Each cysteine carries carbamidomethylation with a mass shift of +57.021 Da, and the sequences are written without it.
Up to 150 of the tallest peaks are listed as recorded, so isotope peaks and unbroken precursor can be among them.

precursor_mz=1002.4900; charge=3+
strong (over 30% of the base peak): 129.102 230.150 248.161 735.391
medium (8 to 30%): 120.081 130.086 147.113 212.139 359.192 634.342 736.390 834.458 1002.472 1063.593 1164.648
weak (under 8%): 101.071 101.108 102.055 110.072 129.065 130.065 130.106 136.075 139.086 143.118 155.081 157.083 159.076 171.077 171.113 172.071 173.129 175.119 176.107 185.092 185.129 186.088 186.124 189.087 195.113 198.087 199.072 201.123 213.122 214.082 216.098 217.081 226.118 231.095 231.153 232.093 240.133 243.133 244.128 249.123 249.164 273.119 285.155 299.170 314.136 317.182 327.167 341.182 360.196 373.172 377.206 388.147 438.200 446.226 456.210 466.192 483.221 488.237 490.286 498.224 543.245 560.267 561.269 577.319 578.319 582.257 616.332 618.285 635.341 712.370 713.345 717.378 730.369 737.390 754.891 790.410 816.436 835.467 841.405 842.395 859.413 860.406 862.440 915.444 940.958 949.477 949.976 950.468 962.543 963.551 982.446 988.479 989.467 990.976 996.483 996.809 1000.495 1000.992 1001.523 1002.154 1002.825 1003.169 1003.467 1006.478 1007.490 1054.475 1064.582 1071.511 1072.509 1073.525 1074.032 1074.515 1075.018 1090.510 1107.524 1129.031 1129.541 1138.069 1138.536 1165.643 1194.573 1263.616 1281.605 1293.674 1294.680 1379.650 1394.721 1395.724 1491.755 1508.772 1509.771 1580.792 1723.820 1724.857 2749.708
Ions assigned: 147.113 (y1+), 248.161 (y2+), 377.206 (y3+), 490.286 (y4+), 577.319 (y5+), 634.342 (y6+), 735.391 (y7+), 834.458 (y8+), 962.543 (y9+), 1063.593 (y10+), 1164.648 (y11+), 1293.674 (y12+), 1394.721 (y13+), 1508.772 (y14+), 754.891 (y14++), 790.410 (y15++), 862.440 (y17++), 949.477 (y19++), 1073.525 (y21++), 1138.069 (y22++), 230.150 (b2+), 317.182 (b3+), 446.226 (b4+), 560.267 (b5+), 730.369 (b7+), 859.413 (b8+), 1006.478 (b9+), 1107.524 (b10+), 1194.573 (b11+), 1281.605 (b12+), 129.102 (y1-H2O+), 130.086 (y1-NH3+), 359.192 (y3-H2O+), 616.332 (y6-H2O+), 717.378 (y7-H2O+), 816.436 (y8-H2O+), 1491.755 (y14-NH3+), 940.958 (y19-NH3++), 990.976 (y20-H2O++), 1129.031 (y22-H2O++), 1129.541 (y22-NH3++), 1379.650 (y27-NH3++), 212.139 (b2-H2O+), 213.122 (b2-NH3+), 299.170 (b3-H2O+), 543.245 (b5-NH3+), 712.370 (b7-H2O+), 713.345 (b7-NH3+), 841.405 (b8-H2O+), 842.395 (b8-NH3+), 988.479 (b9-H2O+), 989.467 (b9-NH3+), 1090.510 (b10-NH3+), 996.483 (precursor-NH3+++), 1002.154 (precursor+++), 143.118 (int. GL-CO), 159.076 (int. SA), 171.077 (int. TS-H2O), 171.113 (int. GL), 172.071 (int. NG), 173.129 (int. VT-CO), 186.088 (int. AN), 189.087 (int. TS), 198.087 (int. NT-H2O), 199.072 (int. SE-H2O), 201.123 (int. VT), 214.082 (int. SSG-H2O), 216.098 (int. NT), 217.081 (int. SE), 231.095 (int. TE), 232.093 (int. SSG), 243.133 (int. LE), 249.123 (int. FT), 273.119 (int. SAN), 285.155 (int. NGL), 388.147 (int. SENG), 101.108 (K immonium), 102.055 (E immonium), 120.081 (F immonium), 130.106 (y1-H2O+ isotope), 231.153 (b2+ isotope), 249.164 (y2+ isotope), 360.196 (y3-H2O+ isotope), 561.269 (b5+ isotope), 578.319 (y5+ isotope), 635.341 (y6+ isotope), 736.390 (y7+ isotope), 737.390 (y7+ 2nd isotope), 835.467 (y8+ isotope), 949.976 (y19++ isotope), 963.551 (y9+ isotope), 996.809 (precursor-NH3+++ isotope), 1007.490 (b9+ isotope), 1074.032 (y21++ isotope), 1165.643 (y11+ isotope), 1294.680 (y12+ isotope), 1395.724 (y13+ isotope), 1509.771 (y14+ isotope)
Peptide call: TKSENGLEFTSSGSANTETTKVTGSLETK picked at isotope +1, probability 0.90
Theoretical neutral mass: 3003.4520 Da; Share of listed intensity explained: 79%; Bonds covered: 25 of 28

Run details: The sample was prepared from Homo sapiens. Experimental condition: material: peripheral blood mononuclear cells; treatment: inflammatory stimulation; extract: nuclear proteins; method: Q Exactive LC-MS/MS. The enzyme used for digestion was trypsin. Method used for fragmentation: HCD.